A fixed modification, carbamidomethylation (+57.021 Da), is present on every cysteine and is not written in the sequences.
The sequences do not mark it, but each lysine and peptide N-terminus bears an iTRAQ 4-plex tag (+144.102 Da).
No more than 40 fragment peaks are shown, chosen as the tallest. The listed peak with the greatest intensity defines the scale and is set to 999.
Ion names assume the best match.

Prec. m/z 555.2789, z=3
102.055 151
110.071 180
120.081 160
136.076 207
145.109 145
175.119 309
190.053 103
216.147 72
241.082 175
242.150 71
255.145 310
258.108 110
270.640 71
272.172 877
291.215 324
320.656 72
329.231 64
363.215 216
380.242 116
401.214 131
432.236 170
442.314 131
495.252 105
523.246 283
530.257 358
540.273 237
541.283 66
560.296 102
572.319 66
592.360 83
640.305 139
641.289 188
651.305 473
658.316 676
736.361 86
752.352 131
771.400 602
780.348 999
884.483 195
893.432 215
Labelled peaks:
y(1): 175.119
y(2): 272.172
y(3): 401.214
y(4): 530.257
y(5): 658.316
y(6): 771.400
y(7): 884.483
b(1): 216.147
b(2): 363.215
b(3): 523.246
b(4): 651.305
b(5): 780.348
b(6): 893.432
y(2)-NH3: 255.145
y(5)-H2O: 640.305
y(5)-NH3: 641.289
y(5)-H2O^2: 320.656
a(3): 495.252
a(5): 752.352
int(LQ): 242.150
int(QE): 258.108
immonium E: 102.055
immonium F: 120.081
whole tag: 145.109
Best hit: AFCQELLQEEPR (99%)
Molecular formula: C69[13C]3H114N19[15N]O23S
Calculated mass: 1662.8157 Da
Precursor mass error: -0.5 ppm
Explained intensity: 76%
Protein match: Retinol dehydrogenase 14 (Rdh14, Q9ERI6)
Residues: 122-133
Precursor neutral mass: 1662.815 Da
Order not shown by the fragments: none

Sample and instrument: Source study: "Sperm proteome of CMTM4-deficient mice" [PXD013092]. Organism: Mus musculus. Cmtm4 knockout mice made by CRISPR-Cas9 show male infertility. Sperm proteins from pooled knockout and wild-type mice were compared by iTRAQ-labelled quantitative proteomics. Sample conditions: material: sperm; itraq mix: Cmtm4 knockout and wild type. The digest was prepared with trypsin. Mass spectrometer used: Q Exactive.